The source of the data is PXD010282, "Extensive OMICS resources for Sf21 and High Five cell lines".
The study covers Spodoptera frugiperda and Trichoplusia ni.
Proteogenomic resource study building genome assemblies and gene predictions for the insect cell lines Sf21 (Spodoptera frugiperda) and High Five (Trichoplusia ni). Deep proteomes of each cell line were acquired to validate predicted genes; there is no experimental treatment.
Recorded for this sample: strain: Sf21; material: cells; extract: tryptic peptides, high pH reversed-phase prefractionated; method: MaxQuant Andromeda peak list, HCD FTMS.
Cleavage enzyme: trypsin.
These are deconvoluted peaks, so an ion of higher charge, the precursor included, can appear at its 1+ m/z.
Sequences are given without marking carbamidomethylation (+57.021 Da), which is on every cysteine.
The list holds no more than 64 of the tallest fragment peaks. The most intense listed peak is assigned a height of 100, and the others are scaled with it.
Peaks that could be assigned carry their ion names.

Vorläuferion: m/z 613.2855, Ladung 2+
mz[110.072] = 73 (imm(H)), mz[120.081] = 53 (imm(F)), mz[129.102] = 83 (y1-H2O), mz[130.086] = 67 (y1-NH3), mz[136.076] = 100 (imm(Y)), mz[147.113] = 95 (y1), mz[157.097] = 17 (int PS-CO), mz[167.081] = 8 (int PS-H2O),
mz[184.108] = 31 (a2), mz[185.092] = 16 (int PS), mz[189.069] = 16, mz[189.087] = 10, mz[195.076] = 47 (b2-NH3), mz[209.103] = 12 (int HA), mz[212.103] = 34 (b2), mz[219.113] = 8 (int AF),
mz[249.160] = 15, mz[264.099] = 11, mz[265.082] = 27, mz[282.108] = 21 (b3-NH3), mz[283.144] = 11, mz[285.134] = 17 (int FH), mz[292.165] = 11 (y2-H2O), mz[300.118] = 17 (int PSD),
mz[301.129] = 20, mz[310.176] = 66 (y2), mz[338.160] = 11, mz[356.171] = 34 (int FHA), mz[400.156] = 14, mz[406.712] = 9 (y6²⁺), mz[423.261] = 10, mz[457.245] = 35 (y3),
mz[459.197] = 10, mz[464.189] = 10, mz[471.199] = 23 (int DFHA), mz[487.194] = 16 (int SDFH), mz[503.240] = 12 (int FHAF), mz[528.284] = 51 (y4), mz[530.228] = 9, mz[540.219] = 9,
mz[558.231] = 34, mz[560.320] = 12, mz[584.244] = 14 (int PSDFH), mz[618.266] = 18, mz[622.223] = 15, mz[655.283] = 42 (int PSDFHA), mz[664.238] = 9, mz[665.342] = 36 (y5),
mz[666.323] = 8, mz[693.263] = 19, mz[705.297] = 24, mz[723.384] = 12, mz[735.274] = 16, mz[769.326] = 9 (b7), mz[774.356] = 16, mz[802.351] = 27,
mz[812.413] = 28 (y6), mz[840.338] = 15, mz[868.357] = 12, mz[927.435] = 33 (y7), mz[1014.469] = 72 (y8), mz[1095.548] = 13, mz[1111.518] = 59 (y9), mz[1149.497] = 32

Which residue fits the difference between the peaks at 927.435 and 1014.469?
The peaks are 87.034 apart, matching serine (S) with residue mass 87.032.

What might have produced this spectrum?
  NPSDFHAFYK: high, 99%

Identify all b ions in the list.
b2 and b7.

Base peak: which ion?
m/z: 136.076 | Ion: imm(Y) | Description: the immonium ion of tyrosine

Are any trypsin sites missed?
The peptide contains none.

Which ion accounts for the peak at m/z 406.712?
The m/z 406.712 peak is y6²⁺, meaning the last 6 residues (FHAFYK), charge 2+.